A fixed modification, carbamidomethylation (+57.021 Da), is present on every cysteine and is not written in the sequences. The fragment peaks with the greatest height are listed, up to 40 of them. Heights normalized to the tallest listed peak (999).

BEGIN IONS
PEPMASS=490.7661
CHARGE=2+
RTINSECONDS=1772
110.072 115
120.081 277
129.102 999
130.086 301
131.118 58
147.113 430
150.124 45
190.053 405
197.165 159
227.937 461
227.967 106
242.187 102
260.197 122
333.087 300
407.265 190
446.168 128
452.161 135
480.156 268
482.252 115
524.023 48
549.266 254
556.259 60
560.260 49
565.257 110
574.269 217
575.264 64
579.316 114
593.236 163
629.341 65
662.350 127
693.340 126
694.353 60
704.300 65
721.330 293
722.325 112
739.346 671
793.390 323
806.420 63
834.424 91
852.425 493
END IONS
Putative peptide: KLCGDFLK, 99%
Error: +1.6 ppm
Explained intensity: 67%
Backbone bonds with an ion: 6 of 7
Precursor neutral mass: 979.518 Da
Residues the ladder does not order: G4-D5
Peak annotations: 129.10 = y1-18, 739.35 = y6, 852.43 = y7, 147.11 = y1, 130.09 = y1-17, 333.09 = internal CGD, 721.33 = b6, 120.08 = Imm-F, 480.16 = internal CGDF, 574.27 = b5, 407.27 = y3, 446.17 = internal LCGD, 693.34 = a6, 260.20 = y2, 482.25 = precursor-17^2+, 579.32 = y5, 722.33 = y6-17, 242.19 = b2, 834.42 = b7, 704.30 = b6-17, 806.42 = a7, 556.26 = b5-18

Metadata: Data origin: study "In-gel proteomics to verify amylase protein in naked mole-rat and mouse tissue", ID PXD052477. Organisms in this study: Mus musculus and Heterocephalus glaber. Experimental condition: extract: in-gel tryptic digest. The protein sample was treated with trypsin for digestion. Instrument: Orbitrap Exploris 480; fragmentation: HCD.